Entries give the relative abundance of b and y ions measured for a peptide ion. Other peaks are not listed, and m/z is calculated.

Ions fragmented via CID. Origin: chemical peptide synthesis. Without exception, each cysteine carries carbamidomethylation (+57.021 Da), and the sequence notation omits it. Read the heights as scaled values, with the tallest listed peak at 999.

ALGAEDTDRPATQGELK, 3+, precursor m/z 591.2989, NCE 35
mz 185.128 intens 20 b2+
mz 557.257 intens 20 b6+
mz 574.320 intens 20 y5+
mz 608.320 intens 20 y11++
mz 665.833 intens 60 y12++
mz 730.355 intens 120 y13++
mz 756.850 intens 20 b15++
mz 765.873 intens 40 y14++
mz 794.384 intens 999 y15++

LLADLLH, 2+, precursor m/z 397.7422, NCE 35
mz 156.077 intens 20 y1+
mz 227.175 intens 390 b2+
mz 298.213 intens 40 b3+
mz 382.245 intens 20 y3+
mz 413.239 intens 10 b4+
mz 497.272 intens 60 y4+
mz 568.309 intens 999 y5+
mz 681.393 intens 50 y6+

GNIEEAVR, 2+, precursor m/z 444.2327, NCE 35
mz 172.072 intens 330 b2+
mz 175.119 intens 180 y1+
mz 274.187 intens 160 y2+
mz 285.156 intens 320 b3+
mz 302.158 intens 40 y5++
mz 345.224 intens 240 y3+
mz 358.701 intens 250 y6++
mz 414.198 intens 180 b4+
mz 415.722 intens 140 y7++
mz 474.267 intens 529 y4+
mz 543.241 intens 90 b5+
mz 603.310 intens 999 y5+
mz 614.278 intens 60 b6+
mz 713.346 intens 130 b7+
mz 716.394 intens 300 y6+

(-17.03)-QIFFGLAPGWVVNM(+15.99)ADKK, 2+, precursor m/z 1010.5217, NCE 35
mz 372.192 intens 60 b3+
mz 390.235 intens 10 y3+
mz 461.272 intens 20 y4+
mz 519.260 intens 150 b4+
mz 553.787 intens 10 y9++
mz 576.282 intens 639 b5+
mz 582.298 intens 20 y10++
mz 608.307 intens 20 y5+
mz 630.824 intens 60 y11++
mz 666.342 intens 70 y12++
mz 689.366 intens 270 b6+
mz 722.350 intens 80 y6+
mz 722.884 intens 40 y13++
mz 751.395 intens 80 y14++
mz 760.403 intens 130 b7+
mz 821.419 intens 70 y7+
mz 824.929 intens 40 y15++
mz 857.456 intens 30 b8+
mz 898.464 intens 80 y16++
mz 914.477 intens 30 b9+
mz 920.487 intens 110 y8+
mz 937.469 intens 30 b17++
mz 955.006 intens 30 y17++
mz 1100.556 intens 20 b10+
mz 1106.566 intens 40 y9+
mz 1163.588 intens 50 y10+
mz 1199.625 intens 20 b11+
mz 1260.641 intens 999 y11+
mz 1331.678 intens 230 y12+
mz 1444.762 intens 20 y13+
mz 1501.783 intens 30 y14+
mz 1559.771 intens 10 b14+

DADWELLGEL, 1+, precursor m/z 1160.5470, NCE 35
mz 544.334 intens 50 y5+
mz 617.220 intens 20 b5+
mz 673.377 intens 10 y6+
mz 730.304 intens 140 b6+
mz 843.388 intens 460 b7+
mz 859.456 intens 20 y7+
mz 900.410 intens 180 b8+
mz 1029.452 intens 999 b9+
mz 1045.520 intens 20 y9+

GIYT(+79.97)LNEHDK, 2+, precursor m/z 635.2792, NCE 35
mz 262.140 intens 150 y2+
mz 334.176 intens 100 b3+
mz 378.188 intens 40 y6++
mz 399.199 intens 280 y3+
mz 468.695 intens 30 y7++
mz 515.190 intens 80 b4+
mz 528.241 intens 260 y4+
mz 550.226 intens 999 y8++
mz 562.226 intens 70 b9++
mz 606.768 intens 150 y9++
mz 628.274 intens 10 b5+
mz 642.284 intens 639 y5+
mz 742.317 intens 20 b6+
mz 755.368 intens 899 y6+
mz 871.360 intens 40 b7+
mz 936.382 intens 390 y7+
mz 1008.419 intens 160 b8+
mz 1099.446 intens 210 y8+
mz 1123.446 intens 260 b9+

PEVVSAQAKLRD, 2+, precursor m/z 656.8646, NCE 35
mz 227.103 intens 340 b2+
mz 290.146 intens 100 y2+
mz 326.171 intens 509 b3+
mz 365.714 intens 10 y6++
mz 401.233 intens 10 y7++
mz 403.230 intens 200 y3+
mz 425.239 intens 170 b4+
mz 444.749 intens 70 y8++
mz 494.283 intens 140 y9++
mz 512.271 intens 90 b5+
mz 531.325 intens 190 y4+
mz 543.817 intens 909 y10++
mz 583.309 intens 80 b6+
mz 590.346 intens 569 b11++
mz 602.362 intens 290 y5+
mz 608.338 intens 230 y11++
mz 711.367 intens 70 b7+
mz 730.421 intens 280 y6+
mz 782.404 intens 80 b8+
mz 801.458 intens 330 y7+
mz 888.490 intens 999 y8+
mz 910.499 intens 120 b9+
mz 987.558 intens 579 y9+
mz 1023.583 intens 110 b10+
mz 1086.627 intens 230 y10+
mz 1215.669 intens 20 y11+

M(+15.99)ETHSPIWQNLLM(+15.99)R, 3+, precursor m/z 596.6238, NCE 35
mz 175.119 intens 40 y1+
mz 258.100 intens 40 b4++
mz 274.665 intens 30 y4++
mz 277.085 intens 60 b2+
mz 322.154 intens 160 y2+
mz 331.686 intens 40 y5++
mz 350.142 intens 20 b6++
mz 378.133 intens 20 b3+
mz 395.716 intens 80 y6++
mz 406.684 intens 130 b7++
mz 435.238 intens 699 y3+
mz 488.755 intens 500 y7++
mz 499.724 intens 519 b8++
mz 515.192 intens 180 b4+
mz 545.297 intens 40 y8++
mz 548.323 intens 310 y4+
mz 563.753 intens 529 b9++
mz 602.224 intens 30 b5+
mz 620.774 intens 290 b10++
mz 637.340 intens 40 y10++
mz 662.365 intens 679 y5+
mz 677.316 intens 999 b11++
mz 699.277 intens 30 b6+
mz 705.869 intens 20 y11++
mz 733.858 intens 250 b12++
mz 756.393 intens 70 y12++
mz 790.424 intens 340 y6+
mz 807.376 intens 290 b13++
mz 812.361 intens 629 b7+
mz 820.914 intens 30 y13++
mz 976.503 intens 90 y7+
mz 998.440 intens 120 b8+
mz 1126.499 intens 30 b9+

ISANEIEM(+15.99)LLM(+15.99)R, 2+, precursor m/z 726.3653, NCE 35
mz 272.160 intens 10 b3+
mz 322.154 intens 280 y2+
mz 386.203 intens 40 b4+
mz 435.238 intens 290 y3+
mz 469.246 intens 20 y7++
mz 515.246 intens 170 b5+
mz 548.323 intens 230 y4+
mz 590.789 intens 130 y9++
mz 626.307 intens 220 y10++
mz 628.330 intens 140 b6+
mz 669.823 intens 170 y11++
mz 695.358 intens 400 y5+
mz 757.373 intens 50 b7+
mz 824.400 intens 999 y6+
mz 904.408 intens 90 b8+
mz 937.485 intens 639 y7+
mz 1017.492 intens 160 b9+
mz 1066.527 intens 220 y8+
mz 1130.576 intens 170 b10+
mz 1180.570 intens 140 y9+
mz 1251.607 intens 70 y10+
mz 1277.612 intens 120 b11+
mz 1338.639 intens 20 y11+

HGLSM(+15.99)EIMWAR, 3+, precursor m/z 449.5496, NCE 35
mz 154.589 intens 50 b3++
mz 175.119 intens 40 y1+
mz 216.621 intens 30 y3++
mz 246.156 intens 70 y2+
mz 271.623 intens 30 b5++
mz 282.142 intens 90 y4++
mz 308.172 intens 10 b3+
mz 336.145 intens 210 b6++
mz 338.684 intens 70 y5++
mz 392.687 intens 859 b7++
mz 395.204 intens 20 b4+
mz 403.205 intens 20 y6++
mz 432.235 intens 470 y3+
mz 458.207 intens 110 b8++
mz 542.239 intens 70 b5+
mz 551.246 intens 130 b9++
mz 563.276 intens 999 y4+
mz 586.765 intens 40 b10++
mz 671.282 intens 310 b6+
mz 676.360 intens 40 y5+
mz 784.366 intens 170 b7+
mz 805.403 intens 30 y6+
mz 915.406 intens 20 b8+